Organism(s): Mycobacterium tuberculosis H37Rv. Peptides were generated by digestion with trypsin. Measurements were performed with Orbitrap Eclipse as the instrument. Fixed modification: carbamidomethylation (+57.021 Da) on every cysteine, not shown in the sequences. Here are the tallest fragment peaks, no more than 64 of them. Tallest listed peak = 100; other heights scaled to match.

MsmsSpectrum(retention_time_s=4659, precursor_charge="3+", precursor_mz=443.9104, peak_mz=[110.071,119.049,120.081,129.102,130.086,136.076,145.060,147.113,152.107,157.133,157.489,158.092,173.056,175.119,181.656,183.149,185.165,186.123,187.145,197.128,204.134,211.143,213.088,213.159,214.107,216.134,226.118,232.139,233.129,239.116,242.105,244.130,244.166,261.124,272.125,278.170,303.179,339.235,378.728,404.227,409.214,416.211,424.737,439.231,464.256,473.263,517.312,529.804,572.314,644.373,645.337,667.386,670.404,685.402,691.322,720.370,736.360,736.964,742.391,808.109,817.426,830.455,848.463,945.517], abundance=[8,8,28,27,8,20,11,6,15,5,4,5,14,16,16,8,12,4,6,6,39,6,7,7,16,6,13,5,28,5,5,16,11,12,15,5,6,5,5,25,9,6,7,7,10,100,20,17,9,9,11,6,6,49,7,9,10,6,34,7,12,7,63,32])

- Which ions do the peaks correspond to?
    147.113 y1
  204.134 y2
  416.211 y4
  572.314 y5
  685.402 y6
  848.463 y7
  424.737 y7²⁺
  945.517 y8
  473.263 y8²⁺
  529.804 y9²⁺
  173.056 b2
  272.125 b3
  129.102 y1-H2O
  130.086 y1-NH3
  186.123 y2-H2O
  667.386 y6-H2O
  830.455 y7-H2O
  464.256 b5-H2O
  145.060 a2
  244.130 a3
  183.149 LP-CO internal
  185.165 VL-CO internal
  211.143 LP internal
  213.088 PD internal
  213.159 VL internal
  233.129 PY-CO internal
  261.124 PY internal
  742.391 PYLRPD internal
  136.076 imm(Y)

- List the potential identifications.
  N[Deamidated]GVLPYLRPDGK
Probability: 98%

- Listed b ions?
  b2 and b3.

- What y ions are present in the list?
  y1, y2, y4, y5, y6, y7, y8 and y9.

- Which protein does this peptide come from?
  S-adenosylmethionine synthase (metK, P9WGV1), residues 170 to 181.

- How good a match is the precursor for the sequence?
  Since the calculated m/z is 443.9102, the error works out to +0.4 ppm.